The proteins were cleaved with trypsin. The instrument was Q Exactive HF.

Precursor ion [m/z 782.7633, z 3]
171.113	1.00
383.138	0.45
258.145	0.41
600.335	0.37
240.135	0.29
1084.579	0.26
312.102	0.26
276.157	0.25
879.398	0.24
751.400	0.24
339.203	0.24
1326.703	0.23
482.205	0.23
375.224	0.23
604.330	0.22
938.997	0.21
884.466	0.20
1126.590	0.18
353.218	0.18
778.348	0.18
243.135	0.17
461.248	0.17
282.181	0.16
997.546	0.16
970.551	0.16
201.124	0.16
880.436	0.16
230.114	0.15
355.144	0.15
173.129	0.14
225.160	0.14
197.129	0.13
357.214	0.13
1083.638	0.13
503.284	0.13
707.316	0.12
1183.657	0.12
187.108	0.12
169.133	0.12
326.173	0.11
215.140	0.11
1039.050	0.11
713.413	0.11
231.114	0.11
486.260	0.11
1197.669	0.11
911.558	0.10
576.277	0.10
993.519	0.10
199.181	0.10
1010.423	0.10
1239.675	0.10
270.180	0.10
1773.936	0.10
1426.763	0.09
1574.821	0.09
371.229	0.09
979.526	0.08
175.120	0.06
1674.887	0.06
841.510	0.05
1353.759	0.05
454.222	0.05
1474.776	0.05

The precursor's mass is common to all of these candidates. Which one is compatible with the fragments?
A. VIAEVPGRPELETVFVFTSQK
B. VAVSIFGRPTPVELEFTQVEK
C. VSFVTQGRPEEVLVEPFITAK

B, that is, VAVSIFGRPTPVELEFTQVEK. How many b and y ions does each candidate match? 0 for A, 13 for B and 2 for C.

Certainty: very high, 99%
Fragment annotation: [(276.157, "y2"), (375.224, "y3"), (503.284, "y4"), (604.330, "y5"), (751.400, "y6"), (880.436, "y7"), (993.519, "y8"), (938.997, "y16(2+)"), (1039.050, "y18(2+)"), (171.113, "b2"), (270.180, "b3"), (357.214, "b4"), (1353.759, "b13"), (258.145, "y2-18"), (486.260, "y4-17"), (243.135, "y4-18(2+)"), (339.203, "b4-18"), (326.173, "internal PVE"), (371.229, "internal AVSI")]